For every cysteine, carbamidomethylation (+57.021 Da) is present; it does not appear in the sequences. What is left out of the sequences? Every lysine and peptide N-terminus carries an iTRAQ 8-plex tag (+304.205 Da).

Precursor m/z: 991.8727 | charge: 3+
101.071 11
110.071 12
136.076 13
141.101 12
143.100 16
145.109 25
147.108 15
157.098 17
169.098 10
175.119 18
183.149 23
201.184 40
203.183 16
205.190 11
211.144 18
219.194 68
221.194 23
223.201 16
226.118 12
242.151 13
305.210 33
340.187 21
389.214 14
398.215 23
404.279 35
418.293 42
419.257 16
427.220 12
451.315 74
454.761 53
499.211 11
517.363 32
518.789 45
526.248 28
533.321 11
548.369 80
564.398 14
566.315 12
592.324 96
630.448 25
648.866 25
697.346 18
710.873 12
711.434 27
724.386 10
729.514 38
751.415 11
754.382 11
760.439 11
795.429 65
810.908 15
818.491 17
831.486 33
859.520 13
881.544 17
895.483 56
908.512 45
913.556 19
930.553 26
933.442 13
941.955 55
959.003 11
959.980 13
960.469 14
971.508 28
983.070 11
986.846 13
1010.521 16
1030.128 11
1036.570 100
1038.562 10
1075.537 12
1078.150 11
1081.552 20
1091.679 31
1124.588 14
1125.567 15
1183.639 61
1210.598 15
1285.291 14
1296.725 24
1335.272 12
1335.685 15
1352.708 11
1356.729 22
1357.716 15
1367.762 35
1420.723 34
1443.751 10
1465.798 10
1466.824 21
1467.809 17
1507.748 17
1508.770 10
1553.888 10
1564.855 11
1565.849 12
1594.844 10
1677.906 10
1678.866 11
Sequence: TDDRWFPGNLNFDPLGLYPK [fairly high]
Mods: only the fixed ones; Chemical formula: C125[13C]14H205N33[15N]2O37; Mass error: +10.6 ppm; Explained intensity: 17%; Cleavages seen: 10 of 19; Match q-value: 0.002; Organism: Phaeodactylum tricornutum
Ions assigned: immonium Y (136.076), y1 (451.315), y2 (548.369), b9²⁺ (697.346), y3 (711.434), b11²⁺ (810.908), y5 (881.544), b13-NH3²⁺ (933.442), b13²⁺ (941.955), b16²⁺ (1075.537), y7 (1091.679), b6 (1125.567), y10 (1467.809), y12-NH3 (1677.906)

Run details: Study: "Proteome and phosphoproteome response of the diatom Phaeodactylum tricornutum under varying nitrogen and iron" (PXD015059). Sample source (organism): Phaeodactylum tricornutum. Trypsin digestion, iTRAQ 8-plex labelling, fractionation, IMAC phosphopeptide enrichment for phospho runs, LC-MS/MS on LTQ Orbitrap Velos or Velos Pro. The sample: material: cells. Proteolysis was carried out with trypsin. For these measurements the instrument was LTQ Orbitrap Velos.